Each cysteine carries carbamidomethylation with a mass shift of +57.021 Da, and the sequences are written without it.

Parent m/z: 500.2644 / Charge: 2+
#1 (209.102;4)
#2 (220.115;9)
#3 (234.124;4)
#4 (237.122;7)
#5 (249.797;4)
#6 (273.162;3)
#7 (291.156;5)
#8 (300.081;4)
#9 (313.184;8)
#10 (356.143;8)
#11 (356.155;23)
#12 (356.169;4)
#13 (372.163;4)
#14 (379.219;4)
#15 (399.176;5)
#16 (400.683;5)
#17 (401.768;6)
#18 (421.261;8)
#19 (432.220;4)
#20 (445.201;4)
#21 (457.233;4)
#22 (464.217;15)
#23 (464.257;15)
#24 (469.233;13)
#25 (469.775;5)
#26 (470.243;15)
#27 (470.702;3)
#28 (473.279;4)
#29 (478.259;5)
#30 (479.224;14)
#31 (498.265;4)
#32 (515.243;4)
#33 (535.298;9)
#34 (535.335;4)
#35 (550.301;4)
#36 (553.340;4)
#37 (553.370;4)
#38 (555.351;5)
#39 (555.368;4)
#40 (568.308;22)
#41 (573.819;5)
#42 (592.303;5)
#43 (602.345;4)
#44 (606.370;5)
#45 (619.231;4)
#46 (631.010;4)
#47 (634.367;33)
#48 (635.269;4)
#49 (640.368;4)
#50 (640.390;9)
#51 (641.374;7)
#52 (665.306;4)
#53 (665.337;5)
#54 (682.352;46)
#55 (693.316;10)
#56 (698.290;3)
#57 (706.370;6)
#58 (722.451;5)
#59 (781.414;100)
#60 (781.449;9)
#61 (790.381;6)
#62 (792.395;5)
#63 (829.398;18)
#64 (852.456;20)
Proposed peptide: FAVNVLHAE
Match confidence: very strong, 99%
Formula: C46H70N12O13 | Error: -4.3 ppm | Explained intensity: 45% | Backbone bonds with an ion: 7 of 8 | Source protein: FMN reductase (CCNA_02358, A0A0H3CAG3) | Neutral mass: 998.514 Da | Specificity: one end was not made by the enzyme | Order not fixed by the main ion series: F1-A2
Interpreted peaks: 209.102: int. HA, 313.184: int. VNV, 356.155: y3, 432.220: b4, 464.257: int. NVLH, 469.233: y4, 550.301: y5-H2O, 568.308: y5, 665.337: y6-NH3, 682.352: y6, 781.414: y7, 781.449: b7, 852.456: b8

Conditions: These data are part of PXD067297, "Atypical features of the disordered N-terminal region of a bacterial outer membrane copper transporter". Sampled organism(s): Caulobacter vibrioides NA1000. Sample conditions: strain: NA1000; medium: PYE. Cleavage enzyme: trypsin. The spectra were recorded on timsTOF Pro.